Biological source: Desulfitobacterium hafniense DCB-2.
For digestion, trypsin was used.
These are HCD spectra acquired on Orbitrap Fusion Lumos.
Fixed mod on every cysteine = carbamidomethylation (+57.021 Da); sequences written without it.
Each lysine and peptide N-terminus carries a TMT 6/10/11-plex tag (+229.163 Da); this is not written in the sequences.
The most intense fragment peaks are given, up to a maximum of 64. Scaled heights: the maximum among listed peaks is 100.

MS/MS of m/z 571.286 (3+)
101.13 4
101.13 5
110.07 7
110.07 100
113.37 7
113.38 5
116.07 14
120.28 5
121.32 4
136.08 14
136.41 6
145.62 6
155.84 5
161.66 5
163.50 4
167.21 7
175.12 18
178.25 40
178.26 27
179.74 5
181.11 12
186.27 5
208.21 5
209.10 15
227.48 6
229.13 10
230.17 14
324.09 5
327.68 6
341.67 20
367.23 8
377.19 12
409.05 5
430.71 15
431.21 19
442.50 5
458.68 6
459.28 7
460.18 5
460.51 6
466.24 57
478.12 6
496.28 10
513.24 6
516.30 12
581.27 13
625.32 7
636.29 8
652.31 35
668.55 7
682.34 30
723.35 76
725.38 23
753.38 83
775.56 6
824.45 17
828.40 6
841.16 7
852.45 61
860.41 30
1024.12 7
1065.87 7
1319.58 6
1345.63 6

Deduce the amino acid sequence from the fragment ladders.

Precursor neutral mass is 1710.836 Da (m/z 571.286, charge state 3+).

y ladder from the C-terminus, baseline water + proton = 19.018:
y1 175.12: +156.10 = R
y 466.24: +291.12 = a mass that would fit Q + Y
y 581.27: +115.03 = D
y 652.31: +71.04 = A
y 723.35: +71.04 = A
y 860.41: +137.06 = H
y 1345.63: +485.22 = a gap of unknown composition
Subtract the last y ion from the whole peptide (MH+): 366.21 = H with the terminal +229.16

b series, read from the N-terminus, beginning at a proton (1.007):
b1 367.23: +366.22 = H with the terminal +229.16
b2 496.28: +129.05 = E
b3 625.32: +129.04 = perhaps E
b4 682.34: +57.02 = G
b5 753.38: +71.04 = A
b6 852.45: +99.07 = V

Combined: HE(129.04 Da)GAVHAAD(291.12 Da)R. These steps give only the mass of each gap.

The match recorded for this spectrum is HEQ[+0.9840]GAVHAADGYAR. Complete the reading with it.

129.04 = Q[+0.9840] (calculated 129.043)
291.12 = GYA (calculated 291.122)
Its calculated mass is 1710.828 Da, and the precursor gives 1710.836.

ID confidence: confident
Marked peaks: 110.07 = immonium H, 136.08 = immonium Y, 175.12 = y1, 181.11 = HA-CO internal, 209.10 = HA internal, 229.13 = y2-NH3, 230.17 = intact tag, 341.67 = b4 2+, 367.23 = b1, 377.19 = b5 2+, 430.71 = y8 2+, 466.24 = y4, 496.28 = b2, 581.27 = y5, 625.32 = b3, 652.31 = y6, 682.34 = b4, 723.35 = y7, 725.38 = a5, 753.38 = b5, 824.45 = a6, 852.45 = b6, 860.41 = y8, 1345.63 = y13